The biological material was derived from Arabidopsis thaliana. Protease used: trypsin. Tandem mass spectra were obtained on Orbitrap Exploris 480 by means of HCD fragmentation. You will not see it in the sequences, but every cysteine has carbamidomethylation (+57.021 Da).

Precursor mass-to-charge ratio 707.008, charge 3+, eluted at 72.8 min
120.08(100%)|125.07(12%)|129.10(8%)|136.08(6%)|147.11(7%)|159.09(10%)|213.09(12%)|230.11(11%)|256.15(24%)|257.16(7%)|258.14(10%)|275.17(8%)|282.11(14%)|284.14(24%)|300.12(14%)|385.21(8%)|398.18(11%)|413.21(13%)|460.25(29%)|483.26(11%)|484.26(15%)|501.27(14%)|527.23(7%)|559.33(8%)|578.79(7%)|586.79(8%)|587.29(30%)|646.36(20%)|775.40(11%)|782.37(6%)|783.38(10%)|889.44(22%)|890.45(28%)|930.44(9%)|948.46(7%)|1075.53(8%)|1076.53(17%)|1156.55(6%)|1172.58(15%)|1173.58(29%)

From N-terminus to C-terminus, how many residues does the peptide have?
Residue count: 19.

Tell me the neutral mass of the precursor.
Multiplying (m/z − 1.00728) by 3 gives a neutral mass of 2118.002 Da.

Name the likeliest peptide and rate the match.
QTSLAPDSFPWNESVGQQK - almost certain, 99%

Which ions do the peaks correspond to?
120.08 Imm-F
129.10 y1-H2O
147.11 y1
159.09 Imm-W
213.09 b2-NH3
230.11 b2
256.15 internal-PW-CO
258.14 y2-NH3
275.17 y2
284.14 internal-PW
300.12 b3-NH3
398.18 internal-PWN
413.21 b4-NH3
460.25 y4
483.26 b5-H2O
501.27 b5
527.23 internal-PWNE
559.33 y5
586.79 y10^2+
646.36 y6
775.40 y7
782.37 b8-H2O
889.44 y8
1075.53 y9
1172.58 y10

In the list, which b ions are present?
b2 and b5.